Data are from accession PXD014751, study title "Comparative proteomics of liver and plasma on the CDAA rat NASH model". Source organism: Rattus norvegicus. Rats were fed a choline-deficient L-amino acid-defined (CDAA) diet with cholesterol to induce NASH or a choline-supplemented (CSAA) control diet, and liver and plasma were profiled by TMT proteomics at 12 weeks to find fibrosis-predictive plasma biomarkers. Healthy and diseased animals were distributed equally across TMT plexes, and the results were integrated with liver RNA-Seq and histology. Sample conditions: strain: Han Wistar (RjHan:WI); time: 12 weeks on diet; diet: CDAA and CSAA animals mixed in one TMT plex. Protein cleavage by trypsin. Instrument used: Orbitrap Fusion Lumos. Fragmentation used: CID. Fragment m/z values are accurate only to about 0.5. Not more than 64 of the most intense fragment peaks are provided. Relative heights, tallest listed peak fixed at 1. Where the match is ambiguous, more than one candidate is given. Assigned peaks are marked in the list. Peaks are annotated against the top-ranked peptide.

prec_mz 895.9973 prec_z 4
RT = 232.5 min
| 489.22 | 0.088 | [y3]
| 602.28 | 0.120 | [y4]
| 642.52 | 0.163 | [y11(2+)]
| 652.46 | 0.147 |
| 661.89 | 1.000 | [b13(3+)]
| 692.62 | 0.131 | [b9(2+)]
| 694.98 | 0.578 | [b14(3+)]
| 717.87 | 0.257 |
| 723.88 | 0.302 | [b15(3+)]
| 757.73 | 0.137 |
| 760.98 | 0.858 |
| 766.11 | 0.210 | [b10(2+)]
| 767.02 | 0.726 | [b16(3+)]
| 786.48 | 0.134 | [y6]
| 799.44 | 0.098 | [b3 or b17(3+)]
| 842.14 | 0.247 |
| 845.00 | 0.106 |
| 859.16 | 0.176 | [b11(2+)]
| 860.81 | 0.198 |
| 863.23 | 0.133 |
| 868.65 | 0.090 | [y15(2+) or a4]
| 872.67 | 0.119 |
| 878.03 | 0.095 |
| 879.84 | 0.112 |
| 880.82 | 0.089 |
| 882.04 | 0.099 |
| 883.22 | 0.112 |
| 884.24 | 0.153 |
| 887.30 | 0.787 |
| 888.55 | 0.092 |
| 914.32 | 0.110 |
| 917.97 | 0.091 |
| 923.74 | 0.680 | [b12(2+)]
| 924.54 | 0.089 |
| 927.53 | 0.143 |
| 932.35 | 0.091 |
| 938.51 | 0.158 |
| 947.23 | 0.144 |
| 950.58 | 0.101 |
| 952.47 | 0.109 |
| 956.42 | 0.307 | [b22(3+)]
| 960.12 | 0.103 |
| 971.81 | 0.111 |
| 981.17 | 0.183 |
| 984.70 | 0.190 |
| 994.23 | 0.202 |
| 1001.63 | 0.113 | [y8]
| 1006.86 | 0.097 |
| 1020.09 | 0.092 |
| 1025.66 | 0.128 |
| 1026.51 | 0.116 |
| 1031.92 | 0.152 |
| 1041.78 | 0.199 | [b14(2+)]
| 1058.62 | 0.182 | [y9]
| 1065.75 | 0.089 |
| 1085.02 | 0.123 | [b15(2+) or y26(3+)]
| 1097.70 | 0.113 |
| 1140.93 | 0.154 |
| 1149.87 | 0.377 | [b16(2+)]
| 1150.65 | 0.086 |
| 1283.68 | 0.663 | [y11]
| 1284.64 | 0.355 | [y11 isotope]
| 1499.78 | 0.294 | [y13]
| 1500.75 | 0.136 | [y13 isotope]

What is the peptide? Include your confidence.
1) (+229.16)-VLK(+229.16)PGGLLFFWEHVSEPQGSQALLWQR: almost certain

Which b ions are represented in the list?
b9, b10, b11, b12, b13, b14, b15, b16 and b22.

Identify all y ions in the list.
y3, y4, y6, y8, y9, y11 and y13.